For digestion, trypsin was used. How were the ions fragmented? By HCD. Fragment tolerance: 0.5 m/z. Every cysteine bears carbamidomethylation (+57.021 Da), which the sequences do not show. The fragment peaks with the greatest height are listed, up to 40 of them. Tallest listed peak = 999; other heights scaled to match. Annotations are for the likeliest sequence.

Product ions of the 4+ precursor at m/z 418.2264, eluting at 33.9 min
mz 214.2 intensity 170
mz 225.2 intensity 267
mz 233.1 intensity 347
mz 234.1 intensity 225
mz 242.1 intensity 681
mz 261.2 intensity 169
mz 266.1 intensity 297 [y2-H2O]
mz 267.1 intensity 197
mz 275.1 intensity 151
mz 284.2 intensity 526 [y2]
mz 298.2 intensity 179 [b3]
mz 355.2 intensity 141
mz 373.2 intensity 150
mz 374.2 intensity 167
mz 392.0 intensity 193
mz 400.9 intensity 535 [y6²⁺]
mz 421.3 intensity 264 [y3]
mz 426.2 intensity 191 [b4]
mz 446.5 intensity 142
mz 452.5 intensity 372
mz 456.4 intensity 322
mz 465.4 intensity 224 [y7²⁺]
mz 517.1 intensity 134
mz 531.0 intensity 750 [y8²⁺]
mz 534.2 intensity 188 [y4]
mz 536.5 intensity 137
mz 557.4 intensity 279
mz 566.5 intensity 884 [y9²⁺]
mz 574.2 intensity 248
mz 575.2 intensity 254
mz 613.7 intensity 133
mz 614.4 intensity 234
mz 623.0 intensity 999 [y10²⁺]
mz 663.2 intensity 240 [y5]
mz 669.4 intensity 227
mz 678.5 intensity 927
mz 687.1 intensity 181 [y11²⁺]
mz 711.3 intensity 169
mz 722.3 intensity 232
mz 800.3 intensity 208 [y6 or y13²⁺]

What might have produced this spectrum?
ALLQLAMEHEIHHK [99%]

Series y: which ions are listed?
y2, y3, y4, y5, y6, y7, y8, y9, y10 and y11.

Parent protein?
Uncharacterized protein YjoA (yjoA, O34334), residues 119 to 132.